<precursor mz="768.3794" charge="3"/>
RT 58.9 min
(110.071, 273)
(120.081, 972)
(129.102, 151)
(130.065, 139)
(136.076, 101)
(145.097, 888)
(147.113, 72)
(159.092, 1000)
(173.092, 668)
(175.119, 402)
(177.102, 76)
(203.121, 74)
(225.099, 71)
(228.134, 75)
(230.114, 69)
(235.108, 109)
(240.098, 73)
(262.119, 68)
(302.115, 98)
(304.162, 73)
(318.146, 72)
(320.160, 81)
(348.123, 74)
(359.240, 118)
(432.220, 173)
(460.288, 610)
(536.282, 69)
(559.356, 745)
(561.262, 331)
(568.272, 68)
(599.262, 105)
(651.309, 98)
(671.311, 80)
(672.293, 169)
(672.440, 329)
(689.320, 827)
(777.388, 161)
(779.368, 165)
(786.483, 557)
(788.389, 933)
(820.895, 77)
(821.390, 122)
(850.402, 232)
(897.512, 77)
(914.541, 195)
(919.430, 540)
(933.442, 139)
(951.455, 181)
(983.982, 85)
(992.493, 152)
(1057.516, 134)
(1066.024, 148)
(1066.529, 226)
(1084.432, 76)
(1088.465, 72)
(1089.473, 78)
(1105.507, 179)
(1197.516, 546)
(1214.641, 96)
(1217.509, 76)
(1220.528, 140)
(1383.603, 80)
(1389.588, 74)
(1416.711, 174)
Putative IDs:
1) TAFSTIEHSDGNEQNLVTALR - 0.99
Calculated mass: 2302.1190 Da; Precursor mass error: -1.1 ppm; Intensity explained: 49%; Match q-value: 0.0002; Measured neutral mass: 2302.116 Da; Order not shown by the fragments: T1-A2, S4-E7, S9-D10, G11-E13, A19-L20
Ions assigned: 175.119 [y1]; 359.240 [y3]; 460.288 [y4]; 559.356 [y5]; 672.440 [y6]; 786.483 [y7]; 914.541 [y8]; 1214.641 [y11]; 1416.711 [y13]; 777.388 [y14 2+]; 992.493 [y18 2+]; 1066.024 [y19 2+]; 173.092 [b2]; 320.160 [b3]; 1389.588 [b13]; 897.512 [y8-NH3]; 983.982 [y18-NH3 2+]; 1057.516 [y19-NH3 2+]; 145.097 [a2]; 225.099 [int HS]; 228.134 [int NL]; 235.108 [int FS]; 110.071 [imm. H]; 120.081 [imm. F]; 1066.529 [y19 2+ isotope]
Looks chimeric with: IGEVHDGAATMDWMVQEQER, 3+, precursor 768.01. Ions: 304.162 [y2]; 432.220 [y3]; 536.282 [b5]; 561.262 [y4]; 651.309 [b6]; 689.320 [y5]; 779.368 [b8]; 788.389 [y6]; 850.402 [b9]; 919.430 [y7]; 951.455 [b10]; 1105.507 [y8]; 1197.516 [b12]; 1220.528 [y9]; 1383.603 [b13]

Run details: The enzyme used for digestion was trypsin. Acquisition: HCD on Orbitrap Exploris 480.